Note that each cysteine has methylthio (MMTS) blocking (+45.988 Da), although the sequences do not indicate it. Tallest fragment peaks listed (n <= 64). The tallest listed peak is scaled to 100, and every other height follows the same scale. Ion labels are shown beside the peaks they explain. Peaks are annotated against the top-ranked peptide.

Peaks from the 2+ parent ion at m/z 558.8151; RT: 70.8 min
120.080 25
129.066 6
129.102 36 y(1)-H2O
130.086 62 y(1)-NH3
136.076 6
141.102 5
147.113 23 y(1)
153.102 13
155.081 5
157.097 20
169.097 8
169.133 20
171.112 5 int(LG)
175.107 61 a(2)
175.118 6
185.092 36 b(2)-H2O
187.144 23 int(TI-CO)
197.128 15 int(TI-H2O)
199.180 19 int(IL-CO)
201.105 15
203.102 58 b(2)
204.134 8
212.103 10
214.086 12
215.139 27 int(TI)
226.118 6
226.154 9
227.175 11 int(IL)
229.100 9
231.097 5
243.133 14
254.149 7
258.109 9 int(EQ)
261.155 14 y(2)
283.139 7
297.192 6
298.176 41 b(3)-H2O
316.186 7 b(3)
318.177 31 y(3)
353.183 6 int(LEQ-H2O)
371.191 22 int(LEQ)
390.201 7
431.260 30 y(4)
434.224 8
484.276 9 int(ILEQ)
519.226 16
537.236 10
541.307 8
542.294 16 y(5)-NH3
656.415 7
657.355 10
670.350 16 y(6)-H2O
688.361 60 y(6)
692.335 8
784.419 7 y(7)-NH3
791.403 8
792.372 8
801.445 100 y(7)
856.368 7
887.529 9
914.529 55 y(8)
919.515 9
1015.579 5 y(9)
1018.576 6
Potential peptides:
1) TTILEQLGNK - 99%
Modifications: none
Monoisotopic mass: 1115.6186 Da
Precursor mass error: -2.7 ppm
Matched intensity: 70%
From protein: ABC transporter domain-containing protein (AXG93_473s1180, A0A176W2H0)
Taxon: Marchantia polymorpha
Probably mixed in: EIFM[Oxidation]PALSSTM[Oxidation]TEGK, charge 3, m/z 558.60; its peaks: y(2) 204.134, b(2) 243.133, b(3) 390.201, y(4) 434.224, b(4) 537.236, y(8) 856.368

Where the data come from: Source organism: Marchantia polymorpha. Protease: trypsin. Fragmentation by HCD; spectra measured on Orbitrap Exploris 480.